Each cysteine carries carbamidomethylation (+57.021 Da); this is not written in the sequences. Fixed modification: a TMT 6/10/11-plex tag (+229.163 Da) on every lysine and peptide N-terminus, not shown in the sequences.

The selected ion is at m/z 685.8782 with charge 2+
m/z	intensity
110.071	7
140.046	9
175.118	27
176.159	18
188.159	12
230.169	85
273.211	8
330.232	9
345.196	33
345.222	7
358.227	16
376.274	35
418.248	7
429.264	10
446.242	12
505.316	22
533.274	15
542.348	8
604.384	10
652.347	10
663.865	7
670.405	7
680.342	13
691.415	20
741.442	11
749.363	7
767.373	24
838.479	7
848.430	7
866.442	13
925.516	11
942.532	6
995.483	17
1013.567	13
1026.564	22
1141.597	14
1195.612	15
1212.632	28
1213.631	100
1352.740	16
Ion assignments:
y1 +K 376.274
y2 +E 505.316
y3 +V 604.384
y4 +S 691.415
y5 +F 838.479
y6 +S 925.516
y7 +T 1026.564
b1 +D 345.196
b2 +T 446.242
b3 +S 533.274
b4 +F 680.342
b5 +S 767.373
b6 +V 866.442
b7 +E 995.483
b5-18 749.363
b6-18 848.430
a2 418.248
a4 652.347
cleaved tag 230.169
Best candidate: DTSFSVEK
Assignment confidence: very strong
Formula: C55[13C]8H101N11[15N]2O20; Calculated mass: 1369.7495 Da; Cleavages seen: 7 of 7; From protein: Phosphoribosylformylglycinamidine synthase (NEMVEDRAFT_v1g79992, A7RFF5); Position in protein: 78-85; Observed mass: 1369.742 Da; Residues the ladder does not order: none

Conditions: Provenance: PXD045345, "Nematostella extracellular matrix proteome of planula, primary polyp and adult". The sample was sourced from Nematostella vectensis. Conditions of this sample: material: decellularized mesoglea (extracellular matrix). enzyme=trypsin. These spectra were measured on Q Exactive.